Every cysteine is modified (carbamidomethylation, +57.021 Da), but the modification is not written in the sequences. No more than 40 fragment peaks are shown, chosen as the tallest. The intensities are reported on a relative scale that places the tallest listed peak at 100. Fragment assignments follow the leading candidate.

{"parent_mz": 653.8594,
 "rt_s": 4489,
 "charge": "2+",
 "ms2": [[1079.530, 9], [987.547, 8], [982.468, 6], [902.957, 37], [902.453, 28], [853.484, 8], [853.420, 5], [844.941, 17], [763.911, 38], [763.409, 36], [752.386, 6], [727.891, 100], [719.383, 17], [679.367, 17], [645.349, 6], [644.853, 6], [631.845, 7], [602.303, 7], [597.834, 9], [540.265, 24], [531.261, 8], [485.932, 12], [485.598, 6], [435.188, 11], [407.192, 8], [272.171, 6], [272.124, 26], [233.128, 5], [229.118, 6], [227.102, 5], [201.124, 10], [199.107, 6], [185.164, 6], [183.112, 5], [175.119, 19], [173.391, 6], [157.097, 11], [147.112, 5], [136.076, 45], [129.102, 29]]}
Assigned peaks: 175.119 y1 +R | 987.547 y8 | 644.853 parent-H2O++ | 645.349 parent-NH3++ | 136.076 Y immonium
Peptide matches:
- YRENELLTLR | tentative, 60%
Precursor neutral mass: 1305.704 Da

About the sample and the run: The sample: organism: human gut microbiota; material: fecal microbes (stool). Cleaved with trypsin. Fragmentation was carried out by HCD, with Orbitrap Fusion as the instrument.